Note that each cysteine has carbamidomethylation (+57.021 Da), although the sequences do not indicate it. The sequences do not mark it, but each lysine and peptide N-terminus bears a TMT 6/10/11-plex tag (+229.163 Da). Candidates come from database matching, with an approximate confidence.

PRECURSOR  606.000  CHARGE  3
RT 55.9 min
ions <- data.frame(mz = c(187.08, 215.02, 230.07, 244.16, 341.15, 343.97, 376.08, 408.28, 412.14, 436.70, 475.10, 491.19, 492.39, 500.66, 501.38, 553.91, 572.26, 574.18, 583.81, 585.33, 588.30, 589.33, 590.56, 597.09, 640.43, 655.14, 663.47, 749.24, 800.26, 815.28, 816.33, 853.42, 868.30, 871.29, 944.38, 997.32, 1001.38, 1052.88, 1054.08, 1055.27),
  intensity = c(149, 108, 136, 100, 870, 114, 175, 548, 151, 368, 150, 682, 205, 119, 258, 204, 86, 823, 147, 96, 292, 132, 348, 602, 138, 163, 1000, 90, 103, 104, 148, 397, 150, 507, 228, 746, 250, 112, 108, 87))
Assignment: ELDTQQGPQVDK
Est. probability: 99%
Elemental formula: C72[13C]8H132N18[15N]2O27
Calculated mass: 1814.9780 Da
Intensity explained: 37%
Bonds covered: 5 of 11
Measured neutral mass: 1814.978 Da
Specificity: one end was not made by the enzyme
Peak assignments: 376.08 y1; 408.28 y5(2+); 436.70 y6(2+); 491.19 y2; 492.39 y2 iso1; 500.66 y7(2+); 501.38 b7(2+); 572.26 y3-H2O; 663.47 b10(2+); 815.28 y5; 816.33 b5; 944.38 b6; 1001.38 b7

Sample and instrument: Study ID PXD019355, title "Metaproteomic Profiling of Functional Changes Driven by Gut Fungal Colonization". Sample species: Mus musculus. Digestion enzyme: trypsin. Mass spectrometer: Orbitrap Fusion Lumos. Fragmentation method: CID. Low-resolution MS/MS; allow 0.5 m/z on fragment masses.